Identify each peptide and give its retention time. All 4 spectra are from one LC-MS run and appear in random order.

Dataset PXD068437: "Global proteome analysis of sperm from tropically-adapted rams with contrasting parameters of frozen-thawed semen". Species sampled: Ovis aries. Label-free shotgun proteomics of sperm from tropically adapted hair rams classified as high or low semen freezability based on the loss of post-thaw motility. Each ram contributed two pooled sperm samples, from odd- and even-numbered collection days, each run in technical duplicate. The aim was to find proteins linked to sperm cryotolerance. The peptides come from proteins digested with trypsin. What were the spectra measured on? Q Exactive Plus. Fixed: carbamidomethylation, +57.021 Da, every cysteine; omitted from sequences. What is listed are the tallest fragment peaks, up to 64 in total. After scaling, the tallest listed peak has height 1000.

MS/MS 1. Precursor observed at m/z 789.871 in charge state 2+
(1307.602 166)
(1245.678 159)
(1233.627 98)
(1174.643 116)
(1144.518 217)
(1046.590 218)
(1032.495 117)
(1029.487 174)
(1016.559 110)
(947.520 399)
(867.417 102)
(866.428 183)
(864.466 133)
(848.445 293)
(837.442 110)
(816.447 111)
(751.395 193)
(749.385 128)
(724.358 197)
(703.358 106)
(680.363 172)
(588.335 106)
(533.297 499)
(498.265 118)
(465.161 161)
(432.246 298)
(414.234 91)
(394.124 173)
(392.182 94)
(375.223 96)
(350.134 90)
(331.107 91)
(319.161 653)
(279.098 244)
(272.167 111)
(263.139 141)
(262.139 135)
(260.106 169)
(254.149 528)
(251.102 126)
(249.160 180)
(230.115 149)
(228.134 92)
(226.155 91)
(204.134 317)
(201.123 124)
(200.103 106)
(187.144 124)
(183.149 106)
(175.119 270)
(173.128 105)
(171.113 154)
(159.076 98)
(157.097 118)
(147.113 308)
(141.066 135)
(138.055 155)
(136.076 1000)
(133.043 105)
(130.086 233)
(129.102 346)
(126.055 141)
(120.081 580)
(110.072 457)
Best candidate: GTIYDYDAFTLN(deam)GK
Estimated confidence: almost certain, 99%
Next best: none close
Peaks accounted for:
| m/z | ion |
|---|---|
| 120.081 | Imm-F |
| 129.102 | y1-H2O+ |
| 130.086 | y1-NH3+ |
| 136.076 | Imm-Y |
| 141.066 | b2-H2O+ |
| 147.113 | y1+ |
| 159.076 | b2+ |
| 204.134 | y2+ |
| 251.102 | int. YD-CO |
| 254.149 | b3-H2O+ |
| 279.098 | int. YD |
| 319.161 | y3+ |
| 350.134 | int. YDA |
| 392.182 | int. IYD |
| 394.124 | int. DYD |
| 414.234 | y4-H2O+ |
| 432.246 | y4+ |
| 465.161 | int. DYDA |
| 533.297 | y5+ |
| 680.363 | y6+ |
| 751.395 | y7+ |
| 866.428 | y8+ |
| 1029.487 | y9+ |
| 1144.518 | y10+ |
RT: 61.1 min

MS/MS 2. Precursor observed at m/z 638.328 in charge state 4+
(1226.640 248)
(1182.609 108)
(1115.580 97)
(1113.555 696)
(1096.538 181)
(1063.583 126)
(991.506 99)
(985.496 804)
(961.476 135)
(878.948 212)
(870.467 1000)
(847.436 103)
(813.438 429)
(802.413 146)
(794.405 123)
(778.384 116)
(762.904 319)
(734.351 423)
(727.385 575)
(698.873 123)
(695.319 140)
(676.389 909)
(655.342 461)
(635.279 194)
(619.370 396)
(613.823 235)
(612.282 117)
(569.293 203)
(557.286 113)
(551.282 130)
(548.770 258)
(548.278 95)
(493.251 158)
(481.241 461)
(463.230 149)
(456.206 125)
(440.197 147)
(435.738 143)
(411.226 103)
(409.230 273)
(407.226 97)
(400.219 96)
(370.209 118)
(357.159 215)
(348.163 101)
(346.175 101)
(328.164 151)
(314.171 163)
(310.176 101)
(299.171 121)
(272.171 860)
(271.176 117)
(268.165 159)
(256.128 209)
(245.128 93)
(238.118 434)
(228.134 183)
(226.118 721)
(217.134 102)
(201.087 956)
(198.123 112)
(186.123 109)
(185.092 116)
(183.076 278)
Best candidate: EAIPSAPQMTAGGLIQN(deam)GHGPLHPR
Estimated confidence: almost certain, 99%
Next best: none close
Peaks accounted for:
| m/z | ion |
|---|---|
| 183.076 | b2-H2O+ |
| 185.092 | int. PS |
| 198.123 | int. PQ-CO |
| 201.087 | b2+ |
| 226.118 | int. PQ |
| 228.134 | int. GGL |
| 238.118 | int. PSA-H2O |
| 256.128 | int. PSA |
| 268.165 | int. GPL |
| 272.171 | y2+ |
| 299.171 | int. AGGL |
| 314.171 | b3+ |
| 357.159 | int. PQM |
| 407.226 | y7++ |
| 409.230 | y3+ |
| 411.226 | b4+ |
| 435.738 | y8++ |
| 481.241 | int. PSAPQ |
| 493.251 | y9++ |
| 548.770 | y10-NH3++ |
| 551.282 | b6-H2O+ |
| 557.286 | y10++ |
| 569.293 | b6+ |
| 612.282 | int. PSAPQM |
| 613.823 | y11++ |
| 619.370 | y5+ |
| 676.389 | y6+ |
| 698.873 | y13++ |
| 727.385 | y14++ |
| 762.904 | y15++ |
| 794.405 | b8+ |
| 870.467 | y8+ |
| 878.948 | y17++ |
| 985.496 | y9+ |
| 991.506 | y19++ |
| 1096.538 | y10-NH3+ |
| 1113.555 | y10+ |
| 1226.640 | y11+ |
RT: 51.4 min

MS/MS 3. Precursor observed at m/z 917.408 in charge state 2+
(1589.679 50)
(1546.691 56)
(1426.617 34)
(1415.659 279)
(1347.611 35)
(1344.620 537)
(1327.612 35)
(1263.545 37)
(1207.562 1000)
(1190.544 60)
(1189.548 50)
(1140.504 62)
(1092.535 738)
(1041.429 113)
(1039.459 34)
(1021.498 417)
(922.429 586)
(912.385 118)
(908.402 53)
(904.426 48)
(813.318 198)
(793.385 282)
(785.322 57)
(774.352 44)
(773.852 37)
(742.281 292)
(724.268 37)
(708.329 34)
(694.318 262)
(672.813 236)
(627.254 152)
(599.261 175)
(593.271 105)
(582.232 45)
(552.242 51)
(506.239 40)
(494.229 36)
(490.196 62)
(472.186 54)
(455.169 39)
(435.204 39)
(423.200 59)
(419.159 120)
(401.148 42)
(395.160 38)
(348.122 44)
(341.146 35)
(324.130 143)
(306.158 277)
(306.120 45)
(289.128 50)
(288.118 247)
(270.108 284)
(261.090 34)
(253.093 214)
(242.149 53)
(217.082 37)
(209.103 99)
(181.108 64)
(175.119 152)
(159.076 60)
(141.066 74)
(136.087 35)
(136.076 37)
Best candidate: ASEMAHDAVEVTSAEMR
Estimated confidence: almost certain, 99%
Next best: none close
Peaks accounted for:
| m/z | ion |
|---|---|
| 141.066 | b2-H2O+ |
| 159.076 | b2+ |
| 175.119 | y1+ |
| 181.108 | int. AH-CO |
| 209.103 | int. AH |
| 217.082 | int. SE |
| 253.093 | int. HD |
| 261.090 | int. EM |
| 270.108 | b3-H2O+ |
| 288.118 | b3+ |
| 306.158 | y2+ |
| 324.130 | int. AHD |
| 348.122 | int. SEM |
| 401.148 | b4-H2O+ |
| 419.159 | b4+ |
| 423.200 | int. HDAV |
| 435.204 | y3+ |
| 455.169 | int. MAHD |
| 472.186 | b5-H2O+ |
| 490.196 | b5+ |
| 506.239 | y4+ |
| 593.271 | y5+ |
| 599.261 | a6+ |
| 627.254 | b6+ |
| 672.813 | y12++ |
| 694.318 | y6+ |
| 708.329 | y13++ |
| 724.268 | b7-H2O+ |
| 742.281 | b7+ |
| 773.852 | y14++ |
| 774.352 | y14++ iso1 |
| 785.322 | a8+ |
| 793.385 | y7+ |
| 813.318 | b8+ |
| 904.426 | y8-H2O+ |
| 908.402 | p-H2O++ |
| 912.385 | b9+ |
| 922.429 | y8+ |
| 1021.498 | y9+ |
| 1041.429 | b10+ |
| 1092.535 | y10+ |
| 1140.504 | b11+ |
| 1189.548 | y11-H2O+ |
| 1190.544 | y11-NH3+ |
| 1207.562 | y11+ |
| 1344.620 | y12+ |
| 1415.659 | y13+ |
| 1546.691 | y14+ |
RT: 37.9 min

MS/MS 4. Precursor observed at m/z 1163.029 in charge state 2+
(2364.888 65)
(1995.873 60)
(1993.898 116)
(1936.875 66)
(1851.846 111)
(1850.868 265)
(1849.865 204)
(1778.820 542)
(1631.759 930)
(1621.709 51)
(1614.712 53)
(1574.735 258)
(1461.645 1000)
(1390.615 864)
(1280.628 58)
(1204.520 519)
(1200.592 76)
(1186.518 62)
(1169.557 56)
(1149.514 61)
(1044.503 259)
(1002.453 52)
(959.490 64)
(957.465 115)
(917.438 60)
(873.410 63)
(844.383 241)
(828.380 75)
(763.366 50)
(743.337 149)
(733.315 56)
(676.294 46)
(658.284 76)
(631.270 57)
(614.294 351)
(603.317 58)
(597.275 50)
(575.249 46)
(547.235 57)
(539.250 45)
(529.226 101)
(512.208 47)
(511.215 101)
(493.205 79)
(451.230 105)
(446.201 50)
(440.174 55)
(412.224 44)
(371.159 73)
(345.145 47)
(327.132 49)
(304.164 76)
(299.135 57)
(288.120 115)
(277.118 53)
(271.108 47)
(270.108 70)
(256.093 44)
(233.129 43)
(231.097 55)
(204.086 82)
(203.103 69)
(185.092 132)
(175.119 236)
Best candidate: TTEGSAFGLAWCSLTEYFER
Estimated confidence: almost certain, 99%
Next best: none close
Peaks accounted for:
| m/z | ion |
|---|---|
| 175.119 | y1+ |
| 185.092 | b2-H2O+ |
| 203.103 | b2+ |
| 231.097 | int. TE |
| 270.108 | int. TEG-H2O |
| 277.118 | int. FE |
| 288.120 | int. TEG |
| 304.164 | y2+ |
| 371.159 | b4-H2O+ |
| 451.230 | y3+ |
| 529.226 | b6-H2O+ |
| 547.235 | b6+ |
| 597.275 | y4-NH3+ |
| 614.294 | y4+ |
| 676.294 | b7-H2O+ |
| 733.315 | b8-H2O+ |
| 743.337 | y5+ |
| 844.383 | y6+ |
| 917.438 | b10-H2O+ |
| 957.465 | y7+ |
| 1044.503 | y8+ |
| 1186.518 | y9-H2O+ |
| 1204.520 | y9+ |
| 1390.615 | y10+ |
| 1461.645 | y11+ |
| 1574.735 | y12+ |
| 1614.712 | y13-NH3+ |
| 1631.759 | y13+ |
| 1778.820 | y14+ |
| 1849.865 | y15+ |
| 1850.868 | y15+ iso1 |
| 1936.875 | y16+ |
| 1993.898 | y17+ |
RT: 124.0 min